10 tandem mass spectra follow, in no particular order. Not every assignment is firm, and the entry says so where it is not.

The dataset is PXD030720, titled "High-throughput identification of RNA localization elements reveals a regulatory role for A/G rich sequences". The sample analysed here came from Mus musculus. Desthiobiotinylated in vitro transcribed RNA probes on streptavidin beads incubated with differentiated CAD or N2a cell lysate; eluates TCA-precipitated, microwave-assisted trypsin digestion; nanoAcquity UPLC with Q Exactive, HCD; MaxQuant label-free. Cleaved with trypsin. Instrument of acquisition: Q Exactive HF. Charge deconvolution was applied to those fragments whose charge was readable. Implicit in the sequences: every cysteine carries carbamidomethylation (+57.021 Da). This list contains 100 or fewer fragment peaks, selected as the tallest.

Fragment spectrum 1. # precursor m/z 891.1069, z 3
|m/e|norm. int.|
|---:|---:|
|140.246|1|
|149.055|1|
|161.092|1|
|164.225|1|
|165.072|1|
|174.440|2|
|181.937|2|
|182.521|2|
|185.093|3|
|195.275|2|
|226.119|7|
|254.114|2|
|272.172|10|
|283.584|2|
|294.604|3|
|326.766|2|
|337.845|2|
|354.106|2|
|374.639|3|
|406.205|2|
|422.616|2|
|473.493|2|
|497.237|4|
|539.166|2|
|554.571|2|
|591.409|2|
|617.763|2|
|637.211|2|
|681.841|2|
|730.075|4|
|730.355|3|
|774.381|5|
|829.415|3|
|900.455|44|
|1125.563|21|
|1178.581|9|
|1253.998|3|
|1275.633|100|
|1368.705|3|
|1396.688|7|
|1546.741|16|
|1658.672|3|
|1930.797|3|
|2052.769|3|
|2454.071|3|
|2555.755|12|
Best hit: RSPASSGSVAPQPSSPPSPAQAEPEPR
Estimated confidence: 90%
Taxon: Mus musculus | Measured neutral mass: 2670.299 Da | Order not shown by the fragments: R1-S8, P11-Q12, P13-S14, P17-E25, P26-R27
Peak labels:
* 185.093 = int. SP
* 226.119 = int. PQ
* 272.172 = y_2
* 406.205 = b_9-18(2+)
* 497.237 = int. PQPSS
* 681.841 = y_13(2+)
* 730.355 = b_8
* 829.415 = b_9
* 900.455 = b_10
* 1125.563 = b_12
* 1178.581 = y_11
* 1275.633 = y_12
* 1396.688 = b_15
* 1546.741 = y_15

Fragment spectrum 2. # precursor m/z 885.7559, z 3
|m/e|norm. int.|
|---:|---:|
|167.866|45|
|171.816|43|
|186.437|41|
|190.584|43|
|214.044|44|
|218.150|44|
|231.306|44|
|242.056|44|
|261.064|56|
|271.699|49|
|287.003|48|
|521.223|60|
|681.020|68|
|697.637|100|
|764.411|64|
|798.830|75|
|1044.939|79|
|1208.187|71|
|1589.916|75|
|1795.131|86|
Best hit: SDADGYDEEVM[Oxidation]LSPAM[Oxidation]QGVILAIAK
Estimated confidence: 60%
Next best: other (confidence 40%)
Measured neutral mass: 2654.246 Da
Peak labels:
* 218.150 = y_2

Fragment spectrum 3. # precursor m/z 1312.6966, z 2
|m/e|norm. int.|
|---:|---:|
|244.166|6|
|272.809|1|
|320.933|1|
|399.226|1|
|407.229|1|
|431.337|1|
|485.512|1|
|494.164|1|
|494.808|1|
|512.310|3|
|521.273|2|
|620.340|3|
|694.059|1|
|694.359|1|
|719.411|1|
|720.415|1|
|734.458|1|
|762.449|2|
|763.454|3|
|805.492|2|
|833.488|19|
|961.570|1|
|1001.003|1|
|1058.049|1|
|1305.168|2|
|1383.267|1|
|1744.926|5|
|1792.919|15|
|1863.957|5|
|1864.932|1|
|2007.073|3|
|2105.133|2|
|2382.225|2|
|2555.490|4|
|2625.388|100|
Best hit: LVEGILHAPDAGWGNLVYVVNYPK
Estimated confidence: 90%
Taxon: Mus musculus | Measured neutral mass: 2623.379 Da | Order not shown by the fragments: L1-G4, L6-H7, P9-Y18, P23-K24
Peak labels:
* 244.166 = y_2
* 399.226 = b_4
* 407.229 = y_3
* 512.310 = b_5
* 521.273 = y_4
* 620.340 = y_5
* 719.411 = y_6
* 734.458 = a_7
* 762.449 = b_7
* 805.492 = a_8
* 833.488 = b_8

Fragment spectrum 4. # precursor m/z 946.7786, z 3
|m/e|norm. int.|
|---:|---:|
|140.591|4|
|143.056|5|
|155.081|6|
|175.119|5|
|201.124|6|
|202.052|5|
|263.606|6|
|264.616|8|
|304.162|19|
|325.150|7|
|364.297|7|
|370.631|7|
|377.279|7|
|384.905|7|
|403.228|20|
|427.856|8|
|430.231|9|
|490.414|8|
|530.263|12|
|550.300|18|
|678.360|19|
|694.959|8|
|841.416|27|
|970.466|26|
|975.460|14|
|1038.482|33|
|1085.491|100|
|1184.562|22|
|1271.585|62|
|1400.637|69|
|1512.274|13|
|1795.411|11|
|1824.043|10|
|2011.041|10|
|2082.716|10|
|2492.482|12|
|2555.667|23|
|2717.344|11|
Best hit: LSQTQGPPDNPGFVESVDEYQFVER
Estimated confidence: 99%
Taxon: Mus musculus | Measured neutral mass: 2837.314 Da | Order not shown by the fragments: L1-S2, Q3-T4, Q5-N10, P11-V14
Peak labels:
* 155.081 = int. GP
* 175.119 = y_1
* 201.124 = b_2
* 304.162 = y_2
* 403.228 = y_3
* 430.231 = b_4
* 530.263 = int. PGFVE
* 550.300 = y_4
* 678.360 = y_5
* 841.416 = y_6
* 970.466 = y_7
* 1038.482 = b_10
* 1085.491 = y_8
* 1184.562 = y_9
* 1271.585 = y_10
* 1400.637 = y_11

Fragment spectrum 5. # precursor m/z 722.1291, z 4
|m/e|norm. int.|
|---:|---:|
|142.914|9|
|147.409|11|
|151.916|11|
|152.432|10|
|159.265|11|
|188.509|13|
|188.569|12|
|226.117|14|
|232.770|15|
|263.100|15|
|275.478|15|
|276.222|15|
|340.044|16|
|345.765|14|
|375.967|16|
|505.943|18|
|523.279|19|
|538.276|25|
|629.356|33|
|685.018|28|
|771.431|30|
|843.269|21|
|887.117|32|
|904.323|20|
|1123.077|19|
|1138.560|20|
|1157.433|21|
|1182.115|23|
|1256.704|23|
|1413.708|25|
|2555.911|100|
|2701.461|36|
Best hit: LNPQASWEFEAEILVLHHPTTISPR
Estimated confidence: 60%
Next best: other (confidence 40%)
Measured neutral mass: 2884.487 Da
Peak labels:
* 523.279 = y_9(2+)
* 629.356 = y_11(2+)
* 771.431 = y_7

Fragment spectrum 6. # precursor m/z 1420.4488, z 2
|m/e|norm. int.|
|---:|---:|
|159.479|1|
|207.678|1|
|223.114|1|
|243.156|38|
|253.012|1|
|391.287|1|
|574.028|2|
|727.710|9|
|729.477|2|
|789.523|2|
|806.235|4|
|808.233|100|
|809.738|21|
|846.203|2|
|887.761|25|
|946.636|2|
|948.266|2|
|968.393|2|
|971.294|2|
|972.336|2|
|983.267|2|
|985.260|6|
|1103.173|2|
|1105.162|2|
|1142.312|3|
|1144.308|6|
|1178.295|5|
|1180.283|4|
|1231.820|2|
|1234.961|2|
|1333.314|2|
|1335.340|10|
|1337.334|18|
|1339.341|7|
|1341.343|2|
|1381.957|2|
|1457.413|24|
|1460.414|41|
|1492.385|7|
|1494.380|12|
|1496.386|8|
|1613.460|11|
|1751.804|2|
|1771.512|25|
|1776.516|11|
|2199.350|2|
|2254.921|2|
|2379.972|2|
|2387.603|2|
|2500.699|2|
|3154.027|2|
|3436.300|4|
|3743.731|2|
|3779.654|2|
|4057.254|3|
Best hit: no reliable match
Measured neutral mass: 2838.883 Da

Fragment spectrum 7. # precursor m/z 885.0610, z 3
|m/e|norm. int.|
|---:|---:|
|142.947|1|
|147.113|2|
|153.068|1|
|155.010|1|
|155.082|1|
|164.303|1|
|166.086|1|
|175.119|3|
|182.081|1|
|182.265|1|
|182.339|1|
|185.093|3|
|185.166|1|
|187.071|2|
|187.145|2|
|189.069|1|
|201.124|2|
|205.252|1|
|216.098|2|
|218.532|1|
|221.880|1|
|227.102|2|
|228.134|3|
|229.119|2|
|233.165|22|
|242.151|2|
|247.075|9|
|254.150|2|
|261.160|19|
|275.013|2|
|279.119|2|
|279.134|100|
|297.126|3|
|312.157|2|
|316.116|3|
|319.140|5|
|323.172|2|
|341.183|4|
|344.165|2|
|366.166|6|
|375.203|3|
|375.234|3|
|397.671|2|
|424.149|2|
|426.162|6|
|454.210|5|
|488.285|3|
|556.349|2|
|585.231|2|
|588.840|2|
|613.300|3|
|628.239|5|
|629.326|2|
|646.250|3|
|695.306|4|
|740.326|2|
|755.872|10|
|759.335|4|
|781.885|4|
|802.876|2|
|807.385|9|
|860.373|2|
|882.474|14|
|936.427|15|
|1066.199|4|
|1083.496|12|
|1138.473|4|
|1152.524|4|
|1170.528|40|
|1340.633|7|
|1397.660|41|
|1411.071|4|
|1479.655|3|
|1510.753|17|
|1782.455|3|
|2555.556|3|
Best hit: unknown
Measured neutral mass: 2652.161 Da

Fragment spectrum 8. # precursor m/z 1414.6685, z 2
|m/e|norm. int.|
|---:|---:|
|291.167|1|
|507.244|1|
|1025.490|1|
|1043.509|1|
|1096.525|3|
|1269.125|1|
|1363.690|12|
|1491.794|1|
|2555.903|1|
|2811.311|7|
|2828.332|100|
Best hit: YESSLYSQEYSKPAVASFNGLSEGSK
Estimated confidence: 90%
Taxon: Mus musculus | Measured neutral mass: 2827.322 Da | Order not shown by the fragments: Y1-Y6, S7-S11, P13-V15, S17-L21, S22-E23, G24-K26
Peak labels:
* 291.167 = y_3
* 507.244 = y_5
* 1025.490 = y_10
* 1043.509 = y_20(2+)
* 1096.525 = y_11
* 1363.690 = y_14
* 1491.794 = y_15
* 2828.332 = precursor

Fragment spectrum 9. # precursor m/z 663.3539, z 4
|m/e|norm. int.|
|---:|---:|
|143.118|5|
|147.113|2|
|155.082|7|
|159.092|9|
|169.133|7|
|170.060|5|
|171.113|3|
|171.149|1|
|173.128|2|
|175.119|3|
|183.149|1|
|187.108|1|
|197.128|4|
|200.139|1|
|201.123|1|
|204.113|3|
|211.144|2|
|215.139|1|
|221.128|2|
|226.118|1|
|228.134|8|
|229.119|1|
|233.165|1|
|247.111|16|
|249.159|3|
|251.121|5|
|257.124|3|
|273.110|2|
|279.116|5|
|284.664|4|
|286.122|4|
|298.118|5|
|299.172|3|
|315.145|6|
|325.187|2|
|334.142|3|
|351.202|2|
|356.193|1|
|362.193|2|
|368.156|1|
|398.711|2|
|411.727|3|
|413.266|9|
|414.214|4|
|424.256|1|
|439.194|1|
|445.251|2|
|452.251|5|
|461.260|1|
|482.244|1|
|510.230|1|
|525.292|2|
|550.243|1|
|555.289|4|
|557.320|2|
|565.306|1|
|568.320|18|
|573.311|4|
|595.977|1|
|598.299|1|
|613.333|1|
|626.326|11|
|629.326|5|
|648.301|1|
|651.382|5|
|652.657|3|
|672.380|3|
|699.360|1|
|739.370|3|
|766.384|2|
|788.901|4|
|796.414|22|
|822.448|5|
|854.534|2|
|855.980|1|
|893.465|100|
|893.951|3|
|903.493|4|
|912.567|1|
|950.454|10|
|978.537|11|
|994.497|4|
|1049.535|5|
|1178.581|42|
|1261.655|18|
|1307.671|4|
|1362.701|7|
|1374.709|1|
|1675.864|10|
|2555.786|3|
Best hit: AVQGGAAAPVVGAVQPVPGMPPMPQAPR
Estimated confidence: 99%
Taxon: Mus musculus | Measured neutral mass: 2649.386 Da | Order not shown by the fragments: A1-V2, G5-A7, P9-V10, V11-G12, A13-Q15, P16-V17, P18-M20, P24-P27
Peak labels:
* 143.118 = a_2
* 155.082 = int. PG
* 169.133 = int. PV-28
* 171.113 = b_2
* 175.119 = y_1
* 197.128 = int. PV
* 200.139 = int. VQ-28
* 226.118 = int. QP
* 228.134 = int. VQ
* 257.124 = int. GGAA
* 284.664 = y_5(2+)
* 286.122 = int. PGM
* 299.172 = b_3
* 325.187 = int. VQP
* 351.202 = int. PVPG
* 356.193 = b_4
* 398.711 = y_7(2+)
* 424.256 = int. VQPV
* 482.244 = int. PVPGM
* 555.289 = b_7
* 568.320 = y_5
* 626.326 = b_8
* 699.360 = y_6
* 796.414 = y_7
* 822.448 = b_10
* 893.465 = y_8
* 978.537 = b_12
* 1178.581 = y_11
* 1374.709 = y_13

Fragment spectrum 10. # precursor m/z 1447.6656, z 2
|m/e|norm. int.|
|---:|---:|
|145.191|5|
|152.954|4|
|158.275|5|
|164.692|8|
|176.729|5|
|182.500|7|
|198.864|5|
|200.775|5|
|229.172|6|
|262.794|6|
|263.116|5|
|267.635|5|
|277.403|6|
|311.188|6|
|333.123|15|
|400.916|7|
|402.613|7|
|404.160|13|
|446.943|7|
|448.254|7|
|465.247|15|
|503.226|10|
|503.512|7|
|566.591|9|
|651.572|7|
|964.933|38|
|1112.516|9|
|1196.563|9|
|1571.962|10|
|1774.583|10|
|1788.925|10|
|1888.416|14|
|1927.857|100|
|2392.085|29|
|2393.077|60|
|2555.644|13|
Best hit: M[Oxidation]GQAVPAPAGAPPGGQPDYSAAWAEYYR
Estimated confidence: 60%
Next best: other (confidence 40%)
Measured neutral mass: 2893.317 Da
Peak labels:
* 333.123 = b_3
* 404.160 = b_4
* 465.247 = int. PAPAGA
* 503.226 = b_5
* 1112.516 = y_21(2+)
* 1196.563 = y_23(2+)
* 1927.857 = y_17
* 2392.085 = y_23
* 2393.077 = y_23+i